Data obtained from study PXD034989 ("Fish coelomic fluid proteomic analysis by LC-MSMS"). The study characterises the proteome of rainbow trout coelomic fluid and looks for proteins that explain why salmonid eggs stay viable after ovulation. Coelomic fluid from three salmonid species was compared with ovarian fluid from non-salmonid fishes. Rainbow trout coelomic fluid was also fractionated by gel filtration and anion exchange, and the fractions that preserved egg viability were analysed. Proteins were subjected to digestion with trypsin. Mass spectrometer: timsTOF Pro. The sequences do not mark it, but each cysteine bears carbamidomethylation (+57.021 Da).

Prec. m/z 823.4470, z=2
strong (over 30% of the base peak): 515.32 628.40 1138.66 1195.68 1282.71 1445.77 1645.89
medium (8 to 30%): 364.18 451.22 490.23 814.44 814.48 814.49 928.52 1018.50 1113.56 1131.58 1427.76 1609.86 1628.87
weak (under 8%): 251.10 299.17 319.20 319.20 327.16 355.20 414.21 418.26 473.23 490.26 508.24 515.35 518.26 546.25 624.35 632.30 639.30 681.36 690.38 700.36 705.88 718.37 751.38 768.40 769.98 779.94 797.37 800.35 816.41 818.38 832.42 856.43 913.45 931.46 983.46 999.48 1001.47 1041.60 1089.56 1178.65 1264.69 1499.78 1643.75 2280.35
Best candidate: SLYSGPINWLPVTAK
Estimated confidence: 99%
Formula: C78H120N18O21
Error: -4.9 ppm
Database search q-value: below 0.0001
Observed mass: 1644.879 Da
Peak assignments: 319.20 is y3 | 355.20 is internal SGPI | 364.18 is b3 | 414.21 is internal INW | 418.26 is y4 | 451.22 is b4 | 490.23 is b5-18 | 508.24 is b5 | 515.32 is y5 | 624.35 is internal PINWL | 628.40 is y6 | 690.38 is a7 | 700.36 is b7-18 | 718.37 is b7 | 779.94 is y14^2 | 814.44 is precursor-18^2 | 814.49 is y7 | 832.42 is b8 | 928.52 is y8 | 1001.47 is b9-17 | 1018.50 is b9 | 1041.60 is y9 | 1113.56 is b10-18 | 1131.58 is b10 | 1138.66 is y10 | 1178.65 is y11-17 | 1195.68 is y11 | 1264.69 is y12-18 | 1282.71 is y12 | 1427.76 is y13-18 | 1445.77 is y13 | 1499.78 is b14 | 1645.89 is precursor